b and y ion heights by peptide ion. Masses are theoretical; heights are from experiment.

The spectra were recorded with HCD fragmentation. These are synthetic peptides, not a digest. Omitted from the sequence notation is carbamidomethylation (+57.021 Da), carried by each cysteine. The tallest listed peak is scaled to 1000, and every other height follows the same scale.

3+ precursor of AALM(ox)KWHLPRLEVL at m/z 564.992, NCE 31
132.102,744 [y1];
143.081,291 [b2];
231.170,116 [y2];
256.166,105 [b3];
403.201,58 [b4];
427.721,221 [b7^2];
484.263,163 [b8^2];
488.801,70 [y8^2];
531.296,116 [b5];
581.840,35 [y9^2];
629.398,58 [y5];
645.888,105 [y10^2];
717.375,47 [b6];
719.405,384 [y11^2];
726.451,1000 [y6];
731.903,349 [b12^2];
775.947,360 [y12^2];
781.437,988 [b13^2];
811.466,140 [y13^2];
839.535,209 [y7];
854.434,70 [b7];
976.594,105 [y8];
1162.673,35 [y9]

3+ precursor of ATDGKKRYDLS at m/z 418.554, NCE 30
106.050,370 [y1];
173.092,220 [b2];
219.134,80 [y2];
455.261,80 [y7^2];
483.772,640 [y8^2];
518.265,540 [b9^2];
541.285,790 [y9^2];
574.807,200 [b10^2];
591.809,1000 [y10^2];
653.325,90 [y5];
781.420,180 [y6]

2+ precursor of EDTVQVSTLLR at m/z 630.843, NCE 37
175.119,290 [y1];
245.077,310 [b2];
288.203,90 [y2];
346.124,240 [b3];
401.287,80 [y3];
445.193,30 [b4];
502.335,120 [y4];
573.251,10 [b5];
589.367,760 [y5];
688.435,680 [y6];
816.494,1000 [y7];
915.562,180 [y8];
1016.610,80 [y9]

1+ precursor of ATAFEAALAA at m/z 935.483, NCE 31
173.092,179 [b2];
244.129,256 [b3];
391.198,308 [b4];
520.240,474 [b5];
591.277,974 [b6];
662.314,1000 [b7];
775.398,295 [b8]

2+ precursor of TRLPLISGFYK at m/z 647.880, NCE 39
147.113,630 [y1];
258.156,210 [b2];
291.192,20 [b5^2];
310.176,640 [y2];
347.734,30 [b6^2];
371.240,170 [b3];
391.250,20 [b7^2];
419.761,30 [b8^2];
457.245,70 [y3];
468.293,40 [b4];
514.266,90 [y4];
581.377,560 [b5];
597.356,20 [y10^2];
601.298,190 [y5];
694.461,240 [b6];
714.382,60 [y6];
781.493,90 [b7];
827.466,30 [y7];
838.515,1000 [b8];
924.519,110 [y8];
985.583,570 [b9];
1037.603,30 [y9];
1148.646,100 [b10]

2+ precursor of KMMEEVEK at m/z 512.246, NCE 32
147.113,280 [y1];
276.155,200 [y2];
375.224,180 [y3];
520.226,60 [b4];
633.309,140 [y5];
649.268,130 [b5];
748.337,120 [b6];
764.349,870 [y6];
877.379,130 [b7];
895.390,1000 [y7]

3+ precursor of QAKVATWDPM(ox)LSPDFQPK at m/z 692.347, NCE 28
147.113,50 [y1];
200.103,20 [b2];
244.166,190 [y2];
328.198,30 [b3];
366.190,70 [y6^2];
427.266,50 [b4];
450.732,30 [b8^2];
498.303,60 [b5];
499.259,50 [b9^2];
519.293,120 [y4];
539.766,20 [y9^2];
572.776,100 [b10^2];
588.292,1000 [y10^2];
599.351,40 [b6];
629.318,40 [b11^2];
634.320,50 [y5];
731.372,510 [y6];
785.430,50 [b7];
818.404,360 [y7];
900.457,400 [b8];
916.438,30 [b16^2];
931.488,310 [y8];
938.469,30 [y16^2];
1078.524,70 [y9];
1144.546,40 [b10];
1175.577,120 [y10]

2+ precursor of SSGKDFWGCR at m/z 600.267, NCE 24
175.071,90 [b2];
175.119,120 [y1];
335.150,30 [y2];
360.188,120 [b4];
392.171,350 [y3];
475.215,310 [b5];
484.724,280 [y7^2];
513.235,910 [y8^2];
556.751,360 [y9^2];
578.250,550 [y4];
622.283,180 [b6];
725.319,550 [y5];
808.362,150 [b7];
840.346,1000 [y6];
865.384,30 [b8];
968.441,30 [y7];
1025.462,170 [y8]

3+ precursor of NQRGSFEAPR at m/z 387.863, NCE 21
136.589,90 [y2^2];
172.108,60 [y3^2];
175.119,110 [y1];
228.619,20 [b4^2];
236.629,10 [y4^2];
243.109,60 [b2];
272.135,90 [b5^2];
272.172,430 [y2];
310.164,160 [y5^2];
343.209,990 [y3];
345.670,20 [b6^2];
382.190,180 [y7^2];
410.191,110 [b7^2];
456.231,50 [b4];
460.241,560 [y8^2];
472.251,1000 [y4];
524.270,480 [y9^2];
543.263,260 [b5];
619.320,180 [y5];
690.332,160 [b6];
819.374,70 [b7]

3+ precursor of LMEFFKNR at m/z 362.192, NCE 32
175.119,340 [y1];
209.132,30 [y3^2];
245.132,30 [b2];
282.666,170 [y4^2];
289.162,390 [y2];
356.200,280 [y5^2];
417.257,730 [y3];
420.722,90 [y6^2];
486.242,70 [y7^2];
564.325,1000 [y4];
711.394,920 [y5];
840.436,400 [y6]